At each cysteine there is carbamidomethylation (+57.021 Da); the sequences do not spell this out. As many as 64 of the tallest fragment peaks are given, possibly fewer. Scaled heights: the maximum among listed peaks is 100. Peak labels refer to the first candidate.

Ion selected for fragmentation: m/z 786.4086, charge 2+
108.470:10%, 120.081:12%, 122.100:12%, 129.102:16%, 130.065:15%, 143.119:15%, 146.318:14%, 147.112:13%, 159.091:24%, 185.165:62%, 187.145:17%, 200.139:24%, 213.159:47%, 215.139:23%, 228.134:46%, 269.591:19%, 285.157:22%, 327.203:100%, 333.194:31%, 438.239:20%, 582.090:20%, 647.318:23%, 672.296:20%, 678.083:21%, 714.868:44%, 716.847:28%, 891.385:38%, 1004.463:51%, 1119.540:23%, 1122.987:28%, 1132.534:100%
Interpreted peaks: 129.10 = y1-H2O | 147.11 = y1 | 159.09 = immonium W | 185.17 = a2 | 200.14 = internal LN-CO | 213.16 = b2 | 228.13 = internal LN | 285.16 = internal NLG | 327.20 = b3 | 333.19 = y2 | 647.32 = y6 | 891.39 = y8 | 1004.46 = y9 | 1132.53 = y11
Putative peptide: VLNLGAIEDGADAWK
ID confidence: 99%
Also possible: none in contention
Matched intensity: 64%; Measured neutral mass: 1570.803 Da; Order not fixed by the main ion series: V1-L2, G5-A6, E8-D9, G10-A13

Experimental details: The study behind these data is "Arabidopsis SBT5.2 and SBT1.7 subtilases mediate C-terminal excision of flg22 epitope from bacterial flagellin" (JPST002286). Apoplastic fluid or o-chlorophenol-extracted culture medium proteins (or gel pieces) reduced with TCEP, alkylated, Lys-C/trypsin digested, C18 desalted; flagellin digests extracted without trypsin. Nano-LC C18, Q Exactive DDA, HCD top10. Sample details: organism: Arabidopsis thaliana; strain: Columbia; material: native 2D gel piece of submerged culture medium; genotype: wild type; medium: B5 liquid medium with 1% sucrose; extract: in-gel Lys-C/trypsin digest. Protease for the digest: trypsin. Fragmentation: HCD; instrument: Q Exactive.